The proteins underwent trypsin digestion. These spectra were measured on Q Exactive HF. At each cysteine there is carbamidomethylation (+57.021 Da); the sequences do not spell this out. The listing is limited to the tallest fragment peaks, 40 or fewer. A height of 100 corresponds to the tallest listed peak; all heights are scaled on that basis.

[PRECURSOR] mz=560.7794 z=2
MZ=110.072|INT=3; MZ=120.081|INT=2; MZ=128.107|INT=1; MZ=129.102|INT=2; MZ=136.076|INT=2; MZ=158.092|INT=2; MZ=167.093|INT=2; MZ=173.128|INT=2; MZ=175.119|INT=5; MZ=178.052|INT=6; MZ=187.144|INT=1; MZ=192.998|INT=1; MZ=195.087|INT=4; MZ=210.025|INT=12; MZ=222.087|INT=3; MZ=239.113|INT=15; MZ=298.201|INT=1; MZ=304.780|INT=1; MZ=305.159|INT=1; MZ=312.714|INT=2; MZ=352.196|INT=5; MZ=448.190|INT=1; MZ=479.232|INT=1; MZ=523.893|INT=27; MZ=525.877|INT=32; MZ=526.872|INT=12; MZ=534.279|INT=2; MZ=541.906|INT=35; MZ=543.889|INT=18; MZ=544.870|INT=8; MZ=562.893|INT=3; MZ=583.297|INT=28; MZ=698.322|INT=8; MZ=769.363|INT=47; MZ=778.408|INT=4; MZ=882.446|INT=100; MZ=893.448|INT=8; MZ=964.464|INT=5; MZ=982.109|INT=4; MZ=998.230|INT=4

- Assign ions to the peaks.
  y1 at 175.119 | y4 at 583.297 | y5 at 698.322 | y6 at 769.363 | y7 at 882.446 | b2 at 239.113 | b3 at 352.196 | y1-NH3 at 158.092 | y2-NH3 at 305.159 | imm H at 110.072 | imm F at 120.081

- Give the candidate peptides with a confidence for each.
  THLADNFFR [99%]

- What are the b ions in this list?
  b2 and b3.

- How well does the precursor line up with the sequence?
  theoretical_mz=560.7803; error=-1.7 ppm.

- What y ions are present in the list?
  y1, y4, y5, y6 and y7.

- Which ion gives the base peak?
  What appears at m/z 882.446 is y7, namely the last 7 residues (LADNFFR), charge 1+.